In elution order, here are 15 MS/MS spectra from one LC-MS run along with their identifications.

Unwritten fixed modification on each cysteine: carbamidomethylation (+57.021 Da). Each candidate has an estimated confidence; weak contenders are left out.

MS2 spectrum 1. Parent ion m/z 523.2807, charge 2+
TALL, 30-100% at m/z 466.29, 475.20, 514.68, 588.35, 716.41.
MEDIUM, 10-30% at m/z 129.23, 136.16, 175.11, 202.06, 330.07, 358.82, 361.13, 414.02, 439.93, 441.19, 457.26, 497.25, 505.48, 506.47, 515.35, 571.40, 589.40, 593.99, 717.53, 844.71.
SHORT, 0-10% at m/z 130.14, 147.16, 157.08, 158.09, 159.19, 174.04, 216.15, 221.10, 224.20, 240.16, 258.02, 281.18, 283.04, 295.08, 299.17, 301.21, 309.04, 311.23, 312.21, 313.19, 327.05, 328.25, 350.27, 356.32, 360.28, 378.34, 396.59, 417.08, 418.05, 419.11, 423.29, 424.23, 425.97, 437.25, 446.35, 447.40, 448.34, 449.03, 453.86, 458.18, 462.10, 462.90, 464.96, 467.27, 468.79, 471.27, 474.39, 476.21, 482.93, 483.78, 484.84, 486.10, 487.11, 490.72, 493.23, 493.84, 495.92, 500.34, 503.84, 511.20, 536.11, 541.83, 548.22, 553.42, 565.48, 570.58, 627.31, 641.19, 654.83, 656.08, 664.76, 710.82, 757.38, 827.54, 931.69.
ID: NSQKLNWR (99%)
Calculated mass: 1044.5465 Da
Stretches of unproven order: none
Explained peaks:
514.68  precursor-H2O^2
588.35  y(4)
716.41  y(5)
475.20  y(3)
466.29  y(7)^2
717.53  y(5) 13C
361.13  y(2)
589.40  y(4) 13C
358.82  y(5)^2
202.06  b(2)
457.26  y(3)-H2O
175.11  y(1)
571.40  b(5)
441.19  b(4)-NH3
330.07  b(3)
174.04  a(2)
312.21  b(3)-H2O
157.08  y(1)-H2O
476.21  y(3) 13C

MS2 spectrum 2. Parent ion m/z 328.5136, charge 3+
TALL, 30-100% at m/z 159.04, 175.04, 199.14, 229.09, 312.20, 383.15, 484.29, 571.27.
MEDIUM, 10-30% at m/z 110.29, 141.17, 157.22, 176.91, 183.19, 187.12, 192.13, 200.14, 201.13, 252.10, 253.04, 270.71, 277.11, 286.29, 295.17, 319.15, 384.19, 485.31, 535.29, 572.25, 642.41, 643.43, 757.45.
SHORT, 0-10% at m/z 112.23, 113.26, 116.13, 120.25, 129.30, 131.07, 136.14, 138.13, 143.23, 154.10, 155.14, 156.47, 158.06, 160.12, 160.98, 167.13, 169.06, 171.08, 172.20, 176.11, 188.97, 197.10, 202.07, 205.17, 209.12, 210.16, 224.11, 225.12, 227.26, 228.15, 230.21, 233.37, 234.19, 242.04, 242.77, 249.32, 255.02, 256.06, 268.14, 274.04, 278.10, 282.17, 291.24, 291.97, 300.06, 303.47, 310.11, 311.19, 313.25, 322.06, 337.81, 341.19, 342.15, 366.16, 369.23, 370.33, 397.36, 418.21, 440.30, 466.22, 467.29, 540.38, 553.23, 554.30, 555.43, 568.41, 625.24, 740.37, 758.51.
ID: LLDASTAHR (99%)
Calculated mass: 982.5196 Da
Protein match: N-acetyl-gamma-glutamyl-phosphate reductase (argC, A0A1S1P5A1)
Protein's organism: Methylorubrum extorquens
Stretches of unproven order: none
Explained peaks:
175.04  y(1)
571.27  y(5)
199.14  a(2)
383.15  y(3)
484.29  y(4)
312.20  y(2)
642.41  y(6)
572.25  y(5) 13C
757.45  y(7)
295.17  y(2)-NH3
286.29  y(5)^2
485.31  y(4) 13C
384.19  y(3) 13C
192.13  y(3)^2
242.77  y(4)^2
758.51  y(7) 13C
227.26  b(2)

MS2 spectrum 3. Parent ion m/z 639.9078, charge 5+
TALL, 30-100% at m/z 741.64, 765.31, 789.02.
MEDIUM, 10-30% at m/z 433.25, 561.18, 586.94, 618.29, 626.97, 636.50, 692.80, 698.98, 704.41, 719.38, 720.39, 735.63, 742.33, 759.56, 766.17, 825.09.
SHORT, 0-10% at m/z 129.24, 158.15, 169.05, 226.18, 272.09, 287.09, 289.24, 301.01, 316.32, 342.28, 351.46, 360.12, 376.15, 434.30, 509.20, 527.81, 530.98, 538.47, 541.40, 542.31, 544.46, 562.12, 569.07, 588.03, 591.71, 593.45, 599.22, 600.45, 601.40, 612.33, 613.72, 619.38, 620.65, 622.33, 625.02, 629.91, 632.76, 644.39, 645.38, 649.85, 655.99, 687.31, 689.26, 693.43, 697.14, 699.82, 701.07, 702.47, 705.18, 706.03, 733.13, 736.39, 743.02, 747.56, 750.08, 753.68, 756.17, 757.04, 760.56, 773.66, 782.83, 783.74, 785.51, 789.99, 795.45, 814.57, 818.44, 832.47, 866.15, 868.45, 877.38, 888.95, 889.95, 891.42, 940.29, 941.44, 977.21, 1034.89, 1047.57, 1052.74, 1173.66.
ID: KPDEAVGSPGPHPAGGGHQTSEQAAITGQGSGGR (99%)
Calculated mass: 3194.5089 Da
Stretches of unproven order: K1-P2, D3-A5, V6-H12, P13-H18, Q19-T20, G32-R34
Explained peaks:
765.31  b(24)^3
741.64  b(23)^3
789.02  b(25)^3
618.29  y(7)
719.38  y(8)
698.98  b(22)^3
433.25  y(5)
586.94  b(12)^2
636.50  precursor-H2O^5
825.09  b(18)^2
720.39  y(8) 13C
561.18  y(6)
626.97  b(20)^3
655.99  b(21)^3
619.38  y(7) 13C
376.15  y(4)
541.40  b(5)
562.12  y(6) 13C
832.47  y(9)
226.18  b(2)
289.24  y(3)

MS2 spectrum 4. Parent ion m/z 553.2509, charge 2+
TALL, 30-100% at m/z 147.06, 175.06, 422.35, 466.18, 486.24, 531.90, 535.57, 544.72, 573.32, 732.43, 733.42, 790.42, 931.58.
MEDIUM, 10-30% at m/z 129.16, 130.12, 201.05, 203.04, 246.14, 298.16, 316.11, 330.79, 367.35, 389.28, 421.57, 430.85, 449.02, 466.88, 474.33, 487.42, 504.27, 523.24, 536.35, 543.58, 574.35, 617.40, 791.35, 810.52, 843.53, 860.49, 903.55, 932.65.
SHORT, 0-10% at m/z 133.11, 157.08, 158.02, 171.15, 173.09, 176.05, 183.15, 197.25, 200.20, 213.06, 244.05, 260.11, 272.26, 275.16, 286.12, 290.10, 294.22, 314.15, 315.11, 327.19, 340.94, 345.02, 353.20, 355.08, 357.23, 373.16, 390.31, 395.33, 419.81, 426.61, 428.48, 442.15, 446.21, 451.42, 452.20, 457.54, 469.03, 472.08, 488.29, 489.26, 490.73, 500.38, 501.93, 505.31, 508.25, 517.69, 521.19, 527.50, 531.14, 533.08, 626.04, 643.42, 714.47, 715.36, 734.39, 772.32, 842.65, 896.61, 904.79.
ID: SDLGCSPVDR (99%)
Calculated mass: 1104.4870 Da
Stretches of unproven order: S1-D2
Explained peaks:
544.72  precursor-H2O^2
175.06  y(1) or a(2)
790.42  y(7)
573.32  y(5)
486.24  y(4)
733.42  y(6)
931.58  b(9)
203.04  b(2)
389.28  y(3)
791.35  y(7) 13C
932.65  b(9) 13C
903.55  y(8)
574.35  y(5) 13C
316.11  b(3)
487.42  y(4) 13C
367.35  y(6)^2
298.16  b(3)-H2O
373.16  b(4)
390.31  y(3) 13C
355.08  b(4)-H2O
715.36  y(6)-H2O
772.32  y(7)-H2O
272.26  y(2)-H2O
157.08  y(1)-H2O
290.10  y(2)
734.39  y(6) 13C

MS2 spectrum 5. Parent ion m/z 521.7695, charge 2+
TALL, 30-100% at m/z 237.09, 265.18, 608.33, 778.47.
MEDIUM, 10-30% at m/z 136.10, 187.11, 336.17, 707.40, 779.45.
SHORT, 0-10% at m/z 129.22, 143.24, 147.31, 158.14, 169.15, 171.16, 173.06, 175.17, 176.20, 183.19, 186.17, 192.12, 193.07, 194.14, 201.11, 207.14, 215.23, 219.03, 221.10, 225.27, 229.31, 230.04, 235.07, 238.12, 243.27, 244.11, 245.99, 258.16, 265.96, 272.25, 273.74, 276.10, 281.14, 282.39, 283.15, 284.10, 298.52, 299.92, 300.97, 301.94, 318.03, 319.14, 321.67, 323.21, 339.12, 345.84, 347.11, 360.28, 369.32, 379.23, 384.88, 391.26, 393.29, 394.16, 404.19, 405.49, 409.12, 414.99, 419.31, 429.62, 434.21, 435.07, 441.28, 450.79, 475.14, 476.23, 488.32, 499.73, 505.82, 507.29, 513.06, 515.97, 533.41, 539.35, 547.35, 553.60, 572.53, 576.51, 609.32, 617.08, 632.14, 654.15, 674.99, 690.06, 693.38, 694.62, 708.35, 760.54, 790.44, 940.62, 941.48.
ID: TYAVTNFAR (99%)
Calculated mass: 1041.5243 Da
Protein match: Protein GrpE (grpE, A0A2N9AZI5)
Protein's organism: Methylorubrum extorquens
Stretches of unproven order: T1-Y2, F7-A8
Explained peaks:
237.09  a(2)
778.47  y(7)
608.33  y(5)
265.18  b(2)
707.40  y(6)
336.17  b(3)
136.10  imm(Y)
708.35  y(6) 13C
507.29  y(4)
609.32  y(5) 13C
175.17  y(1)
393.29  y(3)

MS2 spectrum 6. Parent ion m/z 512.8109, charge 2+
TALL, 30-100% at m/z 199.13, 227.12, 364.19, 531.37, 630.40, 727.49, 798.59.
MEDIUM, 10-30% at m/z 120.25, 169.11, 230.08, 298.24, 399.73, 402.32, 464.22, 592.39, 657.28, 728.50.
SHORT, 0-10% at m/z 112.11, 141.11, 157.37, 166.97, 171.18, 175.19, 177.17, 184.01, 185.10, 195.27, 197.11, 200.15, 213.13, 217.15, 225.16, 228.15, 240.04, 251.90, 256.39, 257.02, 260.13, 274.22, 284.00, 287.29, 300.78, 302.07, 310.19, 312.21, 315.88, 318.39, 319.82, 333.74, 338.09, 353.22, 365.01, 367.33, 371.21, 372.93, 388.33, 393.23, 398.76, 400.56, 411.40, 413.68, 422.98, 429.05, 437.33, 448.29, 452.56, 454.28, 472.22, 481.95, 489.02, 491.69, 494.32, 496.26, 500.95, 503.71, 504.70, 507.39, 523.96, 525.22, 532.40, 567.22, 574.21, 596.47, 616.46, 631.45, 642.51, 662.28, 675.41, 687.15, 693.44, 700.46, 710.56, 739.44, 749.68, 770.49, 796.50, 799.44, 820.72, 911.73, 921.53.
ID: LLAPVEQVR (99%)
Calculated mass: 1023.6077 Da
Stretches of unproven order: none
Explained peaks:
364.19  y(6)^2
199.13  a(2)
727.49  y(6)
227.12  b(2)
798.59  y(7)
630.40  y(5)
531.37  y(4)
399.73  y(7)^2
728.50  y(6) 13C
298.24  b(3)
402.32  y(3)
175.19  y(1)
532.40  y(4) 13C
503.71  precursor-H2O^2
799.44  y(7) 13C
631.45  y(5) 13C
274.22  y(2)
494.32  b(5)

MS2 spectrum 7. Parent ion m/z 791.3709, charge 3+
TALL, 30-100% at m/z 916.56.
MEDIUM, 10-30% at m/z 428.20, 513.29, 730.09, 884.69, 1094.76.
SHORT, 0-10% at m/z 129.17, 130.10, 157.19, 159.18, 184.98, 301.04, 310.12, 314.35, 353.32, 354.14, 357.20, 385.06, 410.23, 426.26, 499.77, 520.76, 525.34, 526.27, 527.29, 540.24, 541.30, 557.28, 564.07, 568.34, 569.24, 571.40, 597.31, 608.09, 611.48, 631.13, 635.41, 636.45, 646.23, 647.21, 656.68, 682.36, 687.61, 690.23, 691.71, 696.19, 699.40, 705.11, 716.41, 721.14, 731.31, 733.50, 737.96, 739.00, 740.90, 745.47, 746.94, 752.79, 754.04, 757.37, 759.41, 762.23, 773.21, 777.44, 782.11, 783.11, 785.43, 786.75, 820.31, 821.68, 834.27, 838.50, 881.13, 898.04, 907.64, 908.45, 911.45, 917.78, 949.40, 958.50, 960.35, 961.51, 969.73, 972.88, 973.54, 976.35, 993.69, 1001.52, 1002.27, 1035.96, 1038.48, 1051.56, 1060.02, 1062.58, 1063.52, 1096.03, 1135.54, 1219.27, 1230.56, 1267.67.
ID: SPWGIPANYREM(ox)EGSGVNTYK (90%)
Calculated mass: 2371.0903 Da
Protein match: Catalase (katA, A0A1S1NVM4)
Protein's organism: Methylorubrum extorquens
Stretches of unproven order: S1-P2, P6-R10, E11-V17, N18-T19, Y20-K21
Explained peaks:
916.56  y(16)^2
428.20  b(4)
730.09  y(19)^3
513.29  a(5)
1094.76  y(19)^2
541.30  b(5)
184.98  b(2)
1001.52  y(18)^2
310.12  y(2)
159.18  imm(W)
157.19  a(2)
1230.56  y(11)
410.23  b(4)-H2O
525.34  y(4)

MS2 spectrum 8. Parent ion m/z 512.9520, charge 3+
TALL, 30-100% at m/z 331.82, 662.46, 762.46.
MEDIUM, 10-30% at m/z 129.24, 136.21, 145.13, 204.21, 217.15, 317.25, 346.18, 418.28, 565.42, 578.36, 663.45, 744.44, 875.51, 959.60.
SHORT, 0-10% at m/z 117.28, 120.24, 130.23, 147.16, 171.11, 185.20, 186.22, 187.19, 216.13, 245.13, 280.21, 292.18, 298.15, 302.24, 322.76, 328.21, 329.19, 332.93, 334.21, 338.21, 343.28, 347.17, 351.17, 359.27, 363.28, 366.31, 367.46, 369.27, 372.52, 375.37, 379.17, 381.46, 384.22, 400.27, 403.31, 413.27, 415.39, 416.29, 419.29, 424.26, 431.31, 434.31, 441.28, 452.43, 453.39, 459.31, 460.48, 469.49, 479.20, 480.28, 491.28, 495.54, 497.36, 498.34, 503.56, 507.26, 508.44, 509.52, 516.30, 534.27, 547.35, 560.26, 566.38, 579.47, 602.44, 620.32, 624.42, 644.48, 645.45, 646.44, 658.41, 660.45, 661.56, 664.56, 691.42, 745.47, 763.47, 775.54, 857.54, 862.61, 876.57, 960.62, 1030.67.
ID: SGAYKAPSLPFTLGK (99%)
Calculated mass: 1535.8348 Da
Stretches of unproven order: S1-G2
Explained peaks:
662.46  y(6)
331.82  y(6)^2
762.46  b(8)
744.44  b(8)-H2O
418.28  y(4)
565.42  y(5)
663.45  y(6) 13C
578.36  b(6)
129.24  y(1)-H2O
875.51  b(9)
204.21  y(2)
145.13  b(2)
317.25  y(3)
959.60  y(9)
136.21  imm(Y)
507.26  b(5)
745.47  b(8)-H2O 13C
644.48  y(6)-H2O
763.47  b(8) 13C
216.13  b(3)
579.47  b(6) 13C
547.35  y(5)-H2O
566.38  y(5) 13C
1030.67  y(10)
419.29  y(4) 13C
379.17  b(4)
876.57  b(9) 13C
186.22  y(2)-H2O
147.16  y(1)
960.62  y(9) 13C
775.54  y(7)
508.44  b(5) 13C
862.61  y(8)
400.27  y(4)-H2O

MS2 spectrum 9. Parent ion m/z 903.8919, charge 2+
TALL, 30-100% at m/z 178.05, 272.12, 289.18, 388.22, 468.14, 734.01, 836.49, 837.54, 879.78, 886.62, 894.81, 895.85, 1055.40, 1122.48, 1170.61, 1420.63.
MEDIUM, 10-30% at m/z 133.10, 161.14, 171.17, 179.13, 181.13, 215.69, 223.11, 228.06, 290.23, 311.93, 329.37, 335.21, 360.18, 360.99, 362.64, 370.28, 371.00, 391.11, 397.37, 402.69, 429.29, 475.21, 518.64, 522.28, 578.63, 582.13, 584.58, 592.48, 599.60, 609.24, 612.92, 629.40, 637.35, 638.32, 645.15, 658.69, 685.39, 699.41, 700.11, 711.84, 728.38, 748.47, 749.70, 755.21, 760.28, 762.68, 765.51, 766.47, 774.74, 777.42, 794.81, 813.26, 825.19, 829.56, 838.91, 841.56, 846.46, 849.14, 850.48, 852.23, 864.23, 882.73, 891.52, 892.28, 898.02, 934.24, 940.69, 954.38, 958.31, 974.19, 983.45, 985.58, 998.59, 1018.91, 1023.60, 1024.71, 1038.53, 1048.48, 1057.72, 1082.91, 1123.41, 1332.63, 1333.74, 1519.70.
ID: CQVSYDAFAQDFEAR (99%)
Calculated mass: 1805.7679 Da
Protein match: LON peptidase substrate-binding domain-containing protein (BK022_18675, A0A1S1P367)
Protein's organism: Methylorubrum extorquens
Stretches of unproven order: C1-Q2, D6-A7, F12-R15
Explained peaks:
289.18  b(2)
388.22  b(3)
836.49  y(7)
895.85  precursor-NH3^2
1170.61  b(10)
837.54  y(7) 13C
272.12  b(2)-NH3
894.81  precursor-H2O^2
983.45  y(8)
360.18  a(3)
765.51  y(6)
1332.63  y(11)
637.35  y(5)
1333.74  y(11) 13C
475.21  b(4)
133.10  a(1)
370.28  b(3)-H2O
638.32  b(5)
522.28  y(4)

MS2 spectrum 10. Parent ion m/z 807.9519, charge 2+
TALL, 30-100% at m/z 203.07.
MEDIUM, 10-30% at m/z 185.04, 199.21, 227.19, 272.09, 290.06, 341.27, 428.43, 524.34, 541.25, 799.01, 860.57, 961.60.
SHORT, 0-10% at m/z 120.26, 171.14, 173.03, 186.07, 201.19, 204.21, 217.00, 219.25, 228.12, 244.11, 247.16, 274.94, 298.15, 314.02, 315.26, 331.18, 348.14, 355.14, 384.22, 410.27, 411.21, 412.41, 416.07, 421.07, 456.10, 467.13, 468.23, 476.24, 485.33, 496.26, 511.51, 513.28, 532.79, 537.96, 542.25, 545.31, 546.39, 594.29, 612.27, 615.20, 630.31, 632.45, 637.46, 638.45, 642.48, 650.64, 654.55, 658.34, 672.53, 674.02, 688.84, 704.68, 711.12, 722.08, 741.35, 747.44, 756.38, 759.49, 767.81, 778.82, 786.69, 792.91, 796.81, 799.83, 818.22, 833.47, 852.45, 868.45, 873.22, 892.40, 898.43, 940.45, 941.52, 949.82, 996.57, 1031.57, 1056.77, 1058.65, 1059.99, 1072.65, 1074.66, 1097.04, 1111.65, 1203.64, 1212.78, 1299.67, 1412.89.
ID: LLNAEITLDKTLSPS (99%)
Calculated mass: 1613.8876 Da
Protein match: OsmC family peroxiredoxin (BK022_12740, A0A1S1P070)
Protein's organism: Methylorubrum extorquens
Stretches of unproven order: P14-S15
Explained peaks:
203.07  y(2)
290.06  y(3)
227.19  b(2)
185.04  y(2)-H2O
799.01  precursor-H2O^2
199.21  a(2)
541.25  b(5)
961.60  y(9)
272.09  y(3)-H2O
341.27  b(3)
524.34  b(5)-NH3
860.57  y(8)
747.44  y(7)
1412.89  b(13)
1212.78  b(11)
637.46  b(6)-NH3
384.22  a(4)
1203.64  y(11)
632.45  y(6)
1074.66  y(10)
1111.65  b(10)
513.28  a(5)
542.25  b(5) 13C

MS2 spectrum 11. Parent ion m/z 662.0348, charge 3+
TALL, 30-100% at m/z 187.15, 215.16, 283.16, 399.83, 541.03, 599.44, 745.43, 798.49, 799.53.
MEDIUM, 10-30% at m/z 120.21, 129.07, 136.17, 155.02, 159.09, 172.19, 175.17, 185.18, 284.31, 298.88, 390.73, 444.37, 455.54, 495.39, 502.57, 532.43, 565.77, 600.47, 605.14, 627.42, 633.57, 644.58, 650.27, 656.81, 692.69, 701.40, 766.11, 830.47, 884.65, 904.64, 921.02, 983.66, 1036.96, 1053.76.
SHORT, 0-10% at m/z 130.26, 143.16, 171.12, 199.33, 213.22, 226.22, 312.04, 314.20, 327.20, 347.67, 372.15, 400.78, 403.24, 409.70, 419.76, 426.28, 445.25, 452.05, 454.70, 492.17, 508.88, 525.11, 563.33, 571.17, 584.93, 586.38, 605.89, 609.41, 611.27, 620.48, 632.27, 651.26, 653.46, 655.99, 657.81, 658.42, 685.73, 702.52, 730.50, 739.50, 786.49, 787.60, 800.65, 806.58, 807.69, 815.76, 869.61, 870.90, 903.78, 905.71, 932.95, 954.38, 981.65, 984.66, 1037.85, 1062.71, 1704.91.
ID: LVASGSELFPGQPGTVVAVR (99%)
Calculated mass: 1983.0789 Da
Protein match: ABC-type nitrate/sulfonate/bicarbonate transport systems periplasmic components-like protein (Mchl_3663, B7KWC5)
Protein's organism: Methylorubrum extorquens
Stretches of unproven order: L1-V2, A3-S4, G5-F9, G11-Q12, T15-V16, V17-V19
Explained peaks:
798.49  y(8)
799.53  y(8) 13C
399.83  y(8)^2
541.03  y(11)^2
444.37  y(4)
904.64  b(9)
120.21  imm(F)
644.58  y(6)
175.17  y(1)
627.42  y(6)-NH3 or b(7)-NH3
633.57  b(13)-H2O^2
701.40  y(7)
983.66  y(10)
445.25  y(4) 13C
807.69  y(16)^2
213.22  b(2)
739.50  b(8)-H2O
584.93  b(12)-H2O^2
984.66  y(10) 13C
702.52  y(7) 13C
1062.71  y(11)-H2O

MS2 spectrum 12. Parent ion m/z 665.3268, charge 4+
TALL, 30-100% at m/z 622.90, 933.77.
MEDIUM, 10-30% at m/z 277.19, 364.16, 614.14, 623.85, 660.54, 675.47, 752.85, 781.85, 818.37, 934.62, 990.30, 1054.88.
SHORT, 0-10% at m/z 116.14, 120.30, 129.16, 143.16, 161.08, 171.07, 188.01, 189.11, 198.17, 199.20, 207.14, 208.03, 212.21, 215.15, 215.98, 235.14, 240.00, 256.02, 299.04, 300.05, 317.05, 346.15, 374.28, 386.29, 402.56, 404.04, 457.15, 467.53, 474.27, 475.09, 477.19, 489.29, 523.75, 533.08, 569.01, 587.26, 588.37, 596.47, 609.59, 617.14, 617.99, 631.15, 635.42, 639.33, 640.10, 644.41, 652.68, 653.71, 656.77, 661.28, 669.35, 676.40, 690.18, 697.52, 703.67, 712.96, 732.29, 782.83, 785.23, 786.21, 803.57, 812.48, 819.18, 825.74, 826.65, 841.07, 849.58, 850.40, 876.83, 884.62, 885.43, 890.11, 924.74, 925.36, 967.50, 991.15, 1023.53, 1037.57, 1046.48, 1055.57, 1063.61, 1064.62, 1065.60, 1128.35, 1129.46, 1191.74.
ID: STQSFEIPAEFREFADKSVDQAR (99%)
Calculated mass: 2657.2722 Da
Stretches of unproven order: S1-T2, S4-F5, P8-A9, E10-R12, E13-D16, Q21-R23
Explained peaks:
933.77  y(16)^2
622.90  y(16)^3
781.85  y(20)^3
660.54  y(17)^3
990.30  y(17)^2
752.85  b(13)-H2O^2 or y(19)^3
1054.88  y(18)^2
675.47  y(6)
697.52  b(12)^2
171.07  b(2)-H2O
803.57  y(7)
374.28  y(3)
189.11  b(2)
161.08  a(2)
849.58  y(14)^2
588.37  y(5)
317.05  b(3)
489.29  y(4)

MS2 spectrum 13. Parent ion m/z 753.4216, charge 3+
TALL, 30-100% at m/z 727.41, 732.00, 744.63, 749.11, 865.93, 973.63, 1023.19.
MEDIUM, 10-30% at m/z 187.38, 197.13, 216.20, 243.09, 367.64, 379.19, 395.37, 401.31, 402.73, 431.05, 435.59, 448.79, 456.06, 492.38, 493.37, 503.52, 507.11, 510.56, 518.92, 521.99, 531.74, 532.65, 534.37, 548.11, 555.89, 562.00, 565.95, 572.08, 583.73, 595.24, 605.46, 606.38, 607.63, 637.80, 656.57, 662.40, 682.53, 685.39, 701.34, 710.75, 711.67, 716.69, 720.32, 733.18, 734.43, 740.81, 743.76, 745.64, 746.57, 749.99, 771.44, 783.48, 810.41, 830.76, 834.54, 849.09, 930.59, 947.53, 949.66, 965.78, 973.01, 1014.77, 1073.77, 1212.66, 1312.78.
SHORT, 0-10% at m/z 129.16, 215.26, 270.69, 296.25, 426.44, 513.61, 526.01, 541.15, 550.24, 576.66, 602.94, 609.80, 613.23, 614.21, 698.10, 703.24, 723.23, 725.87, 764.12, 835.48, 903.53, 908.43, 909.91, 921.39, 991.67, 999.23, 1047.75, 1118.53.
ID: LTVSQPERTEAVLTQILGFR (99%)
Calculated mass: 2257.2430 Da
Stretches of unproven order: L1-T2, P6-A11, T14-Q15, G18-R20
Explained peaks:
865.93  y(15)^2
727.41  a(7)
834.54  y(7)
605.46  y(5)
947.53  y(8)
197.13  b(2)-H2O
492.38  y(4)
930.59  y(8)-NH3
656.57  b(12)^2
606.38  y(5) 13C
973.01  y(17)^2
401.31  b(4)
1212.66  b(11)
379.19  y(3)
296.25  b(3)-H2O
215.26  b(2)
835.48  y(7) 13C
550.24  y(10)-H2O^2

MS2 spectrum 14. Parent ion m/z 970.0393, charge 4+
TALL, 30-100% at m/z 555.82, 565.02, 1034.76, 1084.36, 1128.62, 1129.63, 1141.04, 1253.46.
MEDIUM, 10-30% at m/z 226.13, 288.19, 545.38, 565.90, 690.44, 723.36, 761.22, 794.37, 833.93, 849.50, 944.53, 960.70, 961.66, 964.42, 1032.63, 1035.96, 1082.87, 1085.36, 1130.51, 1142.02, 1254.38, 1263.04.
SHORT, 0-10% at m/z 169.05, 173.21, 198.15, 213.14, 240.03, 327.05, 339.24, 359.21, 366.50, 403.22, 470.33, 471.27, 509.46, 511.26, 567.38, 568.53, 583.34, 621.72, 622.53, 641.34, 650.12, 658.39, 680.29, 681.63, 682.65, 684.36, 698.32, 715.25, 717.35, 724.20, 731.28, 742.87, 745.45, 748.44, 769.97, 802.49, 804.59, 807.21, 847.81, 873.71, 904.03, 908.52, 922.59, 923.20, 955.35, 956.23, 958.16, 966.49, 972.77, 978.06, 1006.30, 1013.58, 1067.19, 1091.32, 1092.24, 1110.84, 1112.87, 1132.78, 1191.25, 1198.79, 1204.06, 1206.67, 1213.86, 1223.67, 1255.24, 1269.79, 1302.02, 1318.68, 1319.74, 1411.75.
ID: VLTEAAVNGKVDTLDGLKENVIVGSLIPAGTGSLAADIR (90%)
Calculated mass: 3876.1208 Da
Protein match: DNA-directed RNA polymerase subunit beta' (rpoC, A9W8N9)
Protein's organism: Methylorubrum extorquens
Stretches of unproven order: V1-L2, T3-V7, N8-L14, D15-L17, K18-N20, V23-L26, P28-A29, G30-T31, I38-R39
Explained peaks:
565.02  y(12)^2
1128.62  y(12)
1084.36  b(21)^2
1129.63  y(12) 13C
1141.04  b(22)^2
1253.46  b(25)-H2O^2
1034.76  b(20)^2
288.19  y(2)
960.70  y(10)
545.38  y(5)
690.44  b(20)^3
723.36  b(21)^3
621.72  y(13)^2
966.49  b(10)-NH3
213.14  b(2)
403.22  y(3)
1411.75  b(14)
658.39  y(6)
567.38  b(6)-H2O
684.36  b(7)
802.49  y(8)
1013.58  y(11)-H2O
745.45  y(7)
1091.32  y(22)^2
1223.67  y(13)-H2O

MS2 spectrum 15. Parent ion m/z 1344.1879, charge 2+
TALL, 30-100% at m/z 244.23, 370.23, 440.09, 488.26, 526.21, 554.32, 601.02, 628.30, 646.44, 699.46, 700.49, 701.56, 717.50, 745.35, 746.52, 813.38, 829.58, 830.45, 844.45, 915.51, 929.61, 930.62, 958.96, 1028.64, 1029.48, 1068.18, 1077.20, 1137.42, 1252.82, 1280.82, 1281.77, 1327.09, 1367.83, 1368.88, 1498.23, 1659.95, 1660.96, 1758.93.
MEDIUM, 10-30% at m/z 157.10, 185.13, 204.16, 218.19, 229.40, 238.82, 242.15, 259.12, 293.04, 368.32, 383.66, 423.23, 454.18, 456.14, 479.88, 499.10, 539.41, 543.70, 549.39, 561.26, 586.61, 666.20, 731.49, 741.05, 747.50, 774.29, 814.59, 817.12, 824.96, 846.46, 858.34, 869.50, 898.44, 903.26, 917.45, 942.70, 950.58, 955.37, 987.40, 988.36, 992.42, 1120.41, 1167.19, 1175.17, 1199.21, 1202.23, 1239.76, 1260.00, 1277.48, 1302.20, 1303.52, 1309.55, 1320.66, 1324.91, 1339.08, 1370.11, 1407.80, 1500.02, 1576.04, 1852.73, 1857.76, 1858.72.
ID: ALPSGQFEVVYESPELIEPNPFPK (90%)
Calculated mass: 2686.3530 Da
Stretches of unproven order: A1-L2, P3-Q6, F7-E8, Y11-E12, P14-E18, P19-N20, P21-F22, P23-K24
Explained peaks:
830.45  b(8)
1280.82  y(11)
699.46  y(6)
1028.64  b(10)
929.61  b(9)
488.26  y(4)
1281.77  y(11) 13C
1659.95  y(14)
1367.83  y(12)
1660.96  y(14) 13C
1758.93  y(15)
554.32  b(6)
244.23  y(2)
1368.88  y(12) 13C
1029.48  b(10) 13C
157.10  a(2)
185.13  b(2)
1407.80  b(13)
1320.66  b(12)

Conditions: The sample is from Methylorubrum extorquens PA1. The enzyme used for digestion was trypsin. Note that the data were acquired on Orbitrap Fusion with HCD fragmentation. Fragments were measured at unit resolution, so match them within 0.5 m/z.